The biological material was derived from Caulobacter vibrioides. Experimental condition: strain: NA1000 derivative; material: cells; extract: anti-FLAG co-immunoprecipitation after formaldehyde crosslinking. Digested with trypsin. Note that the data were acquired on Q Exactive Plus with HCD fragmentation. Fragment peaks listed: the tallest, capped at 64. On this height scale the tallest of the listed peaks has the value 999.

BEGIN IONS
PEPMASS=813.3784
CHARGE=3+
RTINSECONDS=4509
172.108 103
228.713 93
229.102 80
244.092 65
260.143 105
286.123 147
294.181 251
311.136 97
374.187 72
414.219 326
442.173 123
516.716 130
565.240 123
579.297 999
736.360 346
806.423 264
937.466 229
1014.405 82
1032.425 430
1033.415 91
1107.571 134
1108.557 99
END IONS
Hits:
* QAQMMQDAAGPMAGLMGGLPGMKF [0.90]
Mods: none; Elemental formula: C103H168N28O30S5; Precursor error: +2.0 ppm; Intensity explained: 78%; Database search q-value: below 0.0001; Taxon: Caulobacter vibrioides; Precursor neutral mass: 2437.113 Da; Order taken from the database: Q1-G10, P11-A13, G14-L15, G17-L19, P20-M22, K23-F24
Matched peaks: 579.297 y5, 1032.425 b10, 414.219 int(PGMK), 806.423 y8, 294.181 y2, 937.466 y9, 286.123 int(GPM), 1107.571 y11, 442.173 b4-NH3, 260.143 int(MK), 172.108 a2, 311.136 b3-NH3, 1014.405 b10-H2O, 229.102 int(PM), 244.092 int(QD)